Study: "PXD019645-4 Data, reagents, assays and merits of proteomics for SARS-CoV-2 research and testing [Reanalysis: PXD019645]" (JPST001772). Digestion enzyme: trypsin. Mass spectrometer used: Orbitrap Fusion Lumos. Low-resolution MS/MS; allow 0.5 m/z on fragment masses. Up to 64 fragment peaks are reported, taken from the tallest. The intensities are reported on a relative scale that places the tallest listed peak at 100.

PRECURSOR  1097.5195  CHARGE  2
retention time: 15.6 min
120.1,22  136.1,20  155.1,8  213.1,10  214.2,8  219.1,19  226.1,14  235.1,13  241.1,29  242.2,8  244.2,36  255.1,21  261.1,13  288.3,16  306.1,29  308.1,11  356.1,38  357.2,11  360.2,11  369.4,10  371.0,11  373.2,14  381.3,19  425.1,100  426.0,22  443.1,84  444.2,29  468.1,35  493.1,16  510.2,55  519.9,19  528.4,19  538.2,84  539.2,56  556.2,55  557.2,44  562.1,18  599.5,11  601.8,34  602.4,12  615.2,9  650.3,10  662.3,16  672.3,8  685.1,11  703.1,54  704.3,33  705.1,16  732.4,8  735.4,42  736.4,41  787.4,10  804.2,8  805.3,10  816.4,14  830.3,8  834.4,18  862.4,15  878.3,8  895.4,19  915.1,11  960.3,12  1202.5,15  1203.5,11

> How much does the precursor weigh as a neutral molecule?
2193.024 Da [(m/z − 1.00728) × 2].

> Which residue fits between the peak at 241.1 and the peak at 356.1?
The residue matching the gap of 115.0 is aspartate (D), residue mass 115.0.

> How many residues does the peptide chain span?
A total of 20 residues.

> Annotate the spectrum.
- 244.2: y2
- 381.3: y3
- 468.1: y4
- 735.4: y7
- 895.4: y8
- 1202.5: y11
- 601.8: y11 2+
- 241.1: b2
- 356.1: b3
- 443.1: b4
- 556.2: b5
- 703.1: b6
- 226.1: y2-H2O
- 878.3: y8-NH3
- 425.1: b4-H2O
- 538.2: b5-H2O
- 213.1: a2
- 120.1: imm F
- 357.2: b3 13C
- 444.2: b4 13C
- 1203.5: y11 13C

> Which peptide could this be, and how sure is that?
  [-17.0265]-QEDSLFASMPPLC[+57.0215]PIGSHPK: 0.99

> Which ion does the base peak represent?
Peak m/z 425.1 -> b4-H2O: the first 4 residues (QEDS), charge 1+ after loss of water.